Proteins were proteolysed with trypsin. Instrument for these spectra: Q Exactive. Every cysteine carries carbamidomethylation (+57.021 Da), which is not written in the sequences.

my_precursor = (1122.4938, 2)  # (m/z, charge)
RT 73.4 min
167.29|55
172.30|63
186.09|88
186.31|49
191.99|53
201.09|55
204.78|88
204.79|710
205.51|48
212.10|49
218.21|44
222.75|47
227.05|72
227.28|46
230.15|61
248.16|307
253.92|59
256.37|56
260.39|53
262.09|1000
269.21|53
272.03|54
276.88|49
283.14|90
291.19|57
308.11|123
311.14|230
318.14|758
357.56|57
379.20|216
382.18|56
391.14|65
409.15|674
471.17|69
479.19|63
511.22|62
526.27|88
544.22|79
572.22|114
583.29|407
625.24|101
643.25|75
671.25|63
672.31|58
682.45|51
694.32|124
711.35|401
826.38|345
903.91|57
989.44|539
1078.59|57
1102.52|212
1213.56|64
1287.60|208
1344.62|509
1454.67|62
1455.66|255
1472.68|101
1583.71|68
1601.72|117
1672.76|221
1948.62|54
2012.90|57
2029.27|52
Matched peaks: y2+ = 248.16 | y3+ = 379.20 | y4+ = 526.27 | y5+ = 583.29 | y6+ = 711.35 | y7+ = 826.38 | y8+ = 989.44 | y9+ = 1102.52 | y11+ = 1287.60 | y12+ = 1344.62 | y13+ = 1472.68 | y14+ = 1601.72 | y15+ = 1672.76 | b2+ = 262.09 | b3+ = 409.15 | b4+ = 572.22 | b5+ = 643.25 | y2-H2O+ = 230.15 | y6-NH3+ = 694.32 | y10-NH3+ = 1213.56 | y13-H2O+ = 1454.67 | y13-NH3+ = 1455.66 | y14-H2O+ = 1583.71 | b3-H2O+ = 391.14 | b5-H2O+ = 625.24 | a4+ = 544.22 | int. QG = 186.09 | int. AE = 201.09 | int. FY-CO = 283.14 | int. CF = 308.11 | int. FY = 311.14 | int. FYA = 382.18 | int. CFY = 471.17 | int. FYAE = 511.22
Interpretation: TCFYAEQGGQIYDQGFMTK, 0.99
PTMs: only the fixed ones
Theoretical neutral mass: 2242.9663 Da
Precursor neutral mass: 2242.973 Da